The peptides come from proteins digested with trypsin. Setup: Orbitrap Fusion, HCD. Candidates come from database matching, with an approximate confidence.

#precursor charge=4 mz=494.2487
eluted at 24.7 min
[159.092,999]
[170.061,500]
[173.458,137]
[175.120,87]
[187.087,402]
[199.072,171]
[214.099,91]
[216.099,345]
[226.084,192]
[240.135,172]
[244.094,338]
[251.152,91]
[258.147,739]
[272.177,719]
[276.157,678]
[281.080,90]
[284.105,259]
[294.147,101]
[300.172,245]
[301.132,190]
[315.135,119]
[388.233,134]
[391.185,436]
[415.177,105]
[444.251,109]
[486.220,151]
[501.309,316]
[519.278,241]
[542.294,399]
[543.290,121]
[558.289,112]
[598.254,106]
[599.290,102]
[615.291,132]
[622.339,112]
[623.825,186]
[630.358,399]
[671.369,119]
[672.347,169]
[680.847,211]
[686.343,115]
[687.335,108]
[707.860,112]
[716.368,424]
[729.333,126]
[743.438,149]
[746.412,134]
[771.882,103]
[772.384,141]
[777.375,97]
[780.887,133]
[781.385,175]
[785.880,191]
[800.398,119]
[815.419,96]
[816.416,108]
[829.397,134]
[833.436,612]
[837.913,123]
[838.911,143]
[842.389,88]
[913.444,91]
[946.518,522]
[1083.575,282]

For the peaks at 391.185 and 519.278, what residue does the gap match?
The residue mass of lysine (K) is 128.095, which matches the gap of 128.093.

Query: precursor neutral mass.
1972.966 Da = 4 × (m/z − 1.00728).

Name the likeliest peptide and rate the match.
LWNEANYHLSNLKDEK (high, 99%)

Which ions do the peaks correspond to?
159.092 imm. W
258.147 y2-H2O+
272.177 a2+
276.157 y2+
833.436 y7+
946.518 y8+
391.185 y3+
716.368 y12++
187.087 y3-H2O++
542.294 y9++
216.099 NE-CO internal
244.094 NE internal
1083.575 y9+
300.172 b2+
519.278 y4+
680.847 y11++
226.084 NE-H2O internal
301.132 WN internal
623.825 y10++
781.385 y13++ isotope
772.384 y13-NH3++
829.397 y14-NH3++
746.412 y6+
780.887 y13++
837.913 y14++
707.860 y12-NH3++
816.416 y7-NH3+
771.882 y13-H2O++
815.419 y7-H2O+
251.152 HL internal